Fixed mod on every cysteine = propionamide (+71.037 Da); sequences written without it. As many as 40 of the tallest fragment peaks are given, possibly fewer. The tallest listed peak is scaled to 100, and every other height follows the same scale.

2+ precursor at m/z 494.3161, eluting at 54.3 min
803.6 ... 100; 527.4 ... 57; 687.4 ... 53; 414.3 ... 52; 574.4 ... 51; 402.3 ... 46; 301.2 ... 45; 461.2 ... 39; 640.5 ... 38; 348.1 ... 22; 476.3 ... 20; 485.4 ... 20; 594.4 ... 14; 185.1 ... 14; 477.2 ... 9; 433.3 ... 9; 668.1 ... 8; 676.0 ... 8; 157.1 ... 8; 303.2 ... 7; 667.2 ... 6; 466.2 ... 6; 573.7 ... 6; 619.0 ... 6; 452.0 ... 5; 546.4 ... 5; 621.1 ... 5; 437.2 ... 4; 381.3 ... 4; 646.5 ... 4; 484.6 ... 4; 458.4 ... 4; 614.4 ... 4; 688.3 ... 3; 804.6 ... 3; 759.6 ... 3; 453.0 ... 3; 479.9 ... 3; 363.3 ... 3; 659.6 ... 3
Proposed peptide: ALYLILPGK (99%)
Molecular formula: C49H82N10O11; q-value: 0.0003; Measured neutral mass: 986.618 Da
Peak labels: [(301.2, "y3"), (414.3, "y4"), (527.4, "y5"), (640.5, "y6"), (803.6, "y7"), (402.3, "y7++"), (185.1, "b2"), (348.1, "b3"), (461.2, "b4"), (574.4, "b5"), (687.4, "b6"), (157.1, "a2"), (433.3, "a4"), (546.4, "a5"), (485.4, "precursor-H2O++"), (688.3, "b6 13C"), (804.6, "y7 13C")]

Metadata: Recorded for this sample: run type: fraction series; organism: Methanosaeta and Candidatus Velamenicoccus archaeovorus (enrichment culture); material: cells; medium: methanogenic medium with limonene as carbon source; fraction: gel slice 02. Protease: trypsin. Fragmentation was carried out by CID, with LTQ Orbitrap Velos as the instrument. Fragment masses are of low resolution, good to about 0.5 m/z.